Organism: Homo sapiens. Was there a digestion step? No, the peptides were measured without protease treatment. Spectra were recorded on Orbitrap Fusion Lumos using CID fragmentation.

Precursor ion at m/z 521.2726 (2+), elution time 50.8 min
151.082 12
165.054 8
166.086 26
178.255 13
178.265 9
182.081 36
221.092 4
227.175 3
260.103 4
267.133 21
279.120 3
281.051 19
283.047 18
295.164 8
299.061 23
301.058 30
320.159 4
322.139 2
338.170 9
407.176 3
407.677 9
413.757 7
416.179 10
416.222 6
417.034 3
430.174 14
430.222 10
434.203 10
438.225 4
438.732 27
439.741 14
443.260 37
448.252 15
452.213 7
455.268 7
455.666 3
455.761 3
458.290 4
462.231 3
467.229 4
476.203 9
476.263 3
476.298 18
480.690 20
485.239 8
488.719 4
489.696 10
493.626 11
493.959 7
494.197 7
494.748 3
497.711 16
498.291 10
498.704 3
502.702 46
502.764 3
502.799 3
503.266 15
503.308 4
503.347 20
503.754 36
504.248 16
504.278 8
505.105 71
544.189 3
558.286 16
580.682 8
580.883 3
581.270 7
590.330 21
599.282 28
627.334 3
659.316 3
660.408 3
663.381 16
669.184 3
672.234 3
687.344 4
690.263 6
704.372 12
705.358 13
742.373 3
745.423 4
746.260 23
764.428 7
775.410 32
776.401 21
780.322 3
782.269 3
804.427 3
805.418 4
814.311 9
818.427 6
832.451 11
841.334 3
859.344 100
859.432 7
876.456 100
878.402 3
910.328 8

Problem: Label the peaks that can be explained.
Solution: 166.086 is y1+ +F, 267.133 is y2+ +T, 338.170 is y3+ +A, 452.213 is y4+ +N, 599.282 is y5+ +F, 443.260 is b4+, 590.330 is b5+ +F, 704.372 is b6+ +N, 775.410 is b7+ +A, 876.456 is b8+ +T, 438.732 is b8++, 320.159 is y3-H2O+, 434.203 is y4-H2O+, 581.270 is y5-H2O+, 687.344 is b6-NH3+, 859.432 is b8-NH3+, 430.222 is b8-NH3++, 462.231 is TNVF internal

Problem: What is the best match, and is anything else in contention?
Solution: KTNVFNATF
Probability: 99%